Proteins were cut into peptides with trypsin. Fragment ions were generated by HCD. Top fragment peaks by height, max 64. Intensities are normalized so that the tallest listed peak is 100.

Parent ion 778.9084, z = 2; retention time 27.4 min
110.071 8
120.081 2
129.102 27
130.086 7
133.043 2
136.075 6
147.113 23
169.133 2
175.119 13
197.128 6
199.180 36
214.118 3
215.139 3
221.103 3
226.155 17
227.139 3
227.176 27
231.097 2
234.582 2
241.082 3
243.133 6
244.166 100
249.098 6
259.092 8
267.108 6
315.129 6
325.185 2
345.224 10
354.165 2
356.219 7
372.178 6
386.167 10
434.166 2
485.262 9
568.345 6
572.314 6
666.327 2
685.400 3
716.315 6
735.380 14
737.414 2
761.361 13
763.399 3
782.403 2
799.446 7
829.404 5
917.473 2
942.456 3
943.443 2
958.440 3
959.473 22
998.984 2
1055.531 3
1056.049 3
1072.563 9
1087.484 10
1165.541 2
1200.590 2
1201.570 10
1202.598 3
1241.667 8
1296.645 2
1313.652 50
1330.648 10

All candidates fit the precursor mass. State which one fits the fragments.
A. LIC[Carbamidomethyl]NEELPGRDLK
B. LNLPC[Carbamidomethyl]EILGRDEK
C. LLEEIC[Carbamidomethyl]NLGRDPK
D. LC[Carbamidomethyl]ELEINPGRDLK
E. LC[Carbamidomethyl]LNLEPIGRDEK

Result: C, LLEEIC[Carbamidomethyl]NLGRDPK.

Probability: 0.99
Annotation:
- 129.102: y_1-H2O
- 130.086: y_1-NH3
- 133.043: imm C(cam)
- 147.113: y_1
- 199.180: a_2
- 215.139: internal LE-CO
- 226.155: y_2-H2O
- 227.139: y_2-NH3
- 227.176: b_2
- 231.097: internal EE-CO
- 241.082: internal EE-H2O
- 243.133: internal LE
- 244.166: y_2
- 259.092: internal EE
- 354.165: internal LEE-H2O
- 356.219: b_3
- 372.178: internal LEE
- 485.262: b_4
- 572.314: y_5
- 685.400: y_6
- 799.446: y_7
- 942.456: y_8-NH3
- 959.473: y_8
- 1055.531: y_9-NH3
- 1072.563: y_9
- 1313.652: b_11
- 1330.648: y_11